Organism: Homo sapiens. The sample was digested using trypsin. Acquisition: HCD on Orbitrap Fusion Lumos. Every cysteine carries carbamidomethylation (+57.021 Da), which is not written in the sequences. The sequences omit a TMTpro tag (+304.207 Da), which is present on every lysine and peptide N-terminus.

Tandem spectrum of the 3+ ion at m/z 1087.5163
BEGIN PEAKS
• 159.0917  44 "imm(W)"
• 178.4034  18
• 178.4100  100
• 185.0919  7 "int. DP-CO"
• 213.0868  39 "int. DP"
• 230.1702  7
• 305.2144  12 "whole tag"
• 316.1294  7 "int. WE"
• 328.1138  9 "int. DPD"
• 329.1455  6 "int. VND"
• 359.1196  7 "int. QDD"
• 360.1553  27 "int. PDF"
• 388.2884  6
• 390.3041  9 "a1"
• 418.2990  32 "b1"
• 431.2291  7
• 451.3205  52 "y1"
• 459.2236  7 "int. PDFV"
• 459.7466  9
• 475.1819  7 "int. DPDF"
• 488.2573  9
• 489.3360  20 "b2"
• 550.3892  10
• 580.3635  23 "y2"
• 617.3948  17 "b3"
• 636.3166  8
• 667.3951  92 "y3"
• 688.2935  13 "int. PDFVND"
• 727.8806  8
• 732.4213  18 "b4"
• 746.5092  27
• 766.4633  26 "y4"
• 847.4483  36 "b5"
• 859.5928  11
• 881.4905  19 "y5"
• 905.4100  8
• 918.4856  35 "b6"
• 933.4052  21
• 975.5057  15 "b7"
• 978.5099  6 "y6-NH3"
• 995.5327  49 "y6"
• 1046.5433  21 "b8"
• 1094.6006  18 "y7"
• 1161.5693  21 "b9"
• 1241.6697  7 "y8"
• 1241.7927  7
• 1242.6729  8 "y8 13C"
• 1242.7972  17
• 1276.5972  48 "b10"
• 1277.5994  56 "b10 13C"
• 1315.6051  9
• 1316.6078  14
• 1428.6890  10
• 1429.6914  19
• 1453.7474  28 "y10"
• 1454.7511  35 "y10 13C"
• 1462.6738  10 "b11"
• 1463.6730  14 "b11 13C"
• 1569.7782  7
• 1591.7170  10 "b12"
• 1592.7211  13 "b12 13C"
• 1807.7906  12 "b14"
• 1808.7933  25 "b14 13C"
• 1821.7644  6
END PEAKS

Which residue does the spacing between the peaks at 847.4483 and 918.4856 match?
They sit 71.0373 apart, and that matches alanine (A) (residue mass 71.0371).

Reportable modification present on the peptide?
No modification to report.

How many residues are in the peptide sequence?
24 amino acid residues.

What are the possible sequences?
IAQDDAGADDWETDPDFVNDVSEK, near certain